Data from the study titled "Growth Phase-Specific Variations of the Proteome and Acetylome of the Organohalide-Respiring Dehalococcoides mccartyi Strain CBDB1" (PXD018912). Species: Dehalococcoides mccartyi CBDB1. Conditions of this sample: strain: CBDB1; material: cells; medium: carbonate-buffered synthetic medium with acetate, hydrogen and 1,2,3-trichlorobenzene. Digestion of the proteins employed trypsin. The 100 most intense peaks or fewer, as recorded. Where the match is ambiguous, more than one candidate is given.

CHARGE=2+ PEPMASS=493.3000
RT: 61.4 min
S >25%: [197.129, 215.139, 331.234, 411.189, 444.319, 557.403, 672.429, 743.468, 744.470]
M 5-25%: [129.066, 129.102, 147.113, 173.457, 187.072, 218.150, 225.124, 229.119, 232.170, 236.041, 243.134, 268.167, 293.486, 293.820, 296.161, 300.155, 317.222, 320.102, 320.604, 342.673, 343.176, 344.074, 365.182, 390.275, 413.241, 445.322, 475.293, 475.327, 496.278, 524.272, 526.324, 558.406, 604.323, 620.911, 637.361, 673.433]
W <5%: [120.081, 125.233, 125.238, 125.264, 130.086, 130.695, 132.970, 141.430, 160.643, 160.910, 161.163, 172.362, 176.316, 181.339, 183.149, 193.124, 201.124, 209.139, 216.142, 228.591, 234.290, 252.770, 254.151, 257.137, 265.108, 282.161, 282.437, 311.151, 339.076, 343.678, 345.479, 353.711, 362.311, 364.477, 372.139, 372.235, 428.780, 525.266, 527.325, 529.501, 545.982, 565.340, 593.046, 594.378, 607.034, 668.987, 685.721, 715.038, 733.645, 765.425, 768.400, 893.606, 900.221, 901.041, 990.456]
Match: EIADIIIAK, 0.99
Molecular formula: C45H80N10O14; Calculated monoisotopic mass: 984.5855 Da; Matched intensity: 54%; Bonds covered: 8 of 8; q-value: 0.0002; Protein match: Replicative DNA helicase (dnaB, A0A916KM11); Position in protein: 418-426
Assignments:
147.113  y1
218.150  y2
331.234  y3
444.319  y4
557.403  y5
672.429  y6
743.468  y7
372.235  y7^2+
428.780  y8^2+
243.134  b2
129.102  y1-18
130.086  y1-17
201.124  y2-17
225.124  b2-18
296.161  b3-18
411.189  b4-18
524.272  b5-18
637.361  b6-18
215.139  a2
187.072  int AD
229.119  int DI
300.155  int IAD
413.241  int IADI
216.142  a2 isotope
445.322  y4 isotope
558.406  y5 isotope
673.433  y6 isotope
744.470  y7 isotope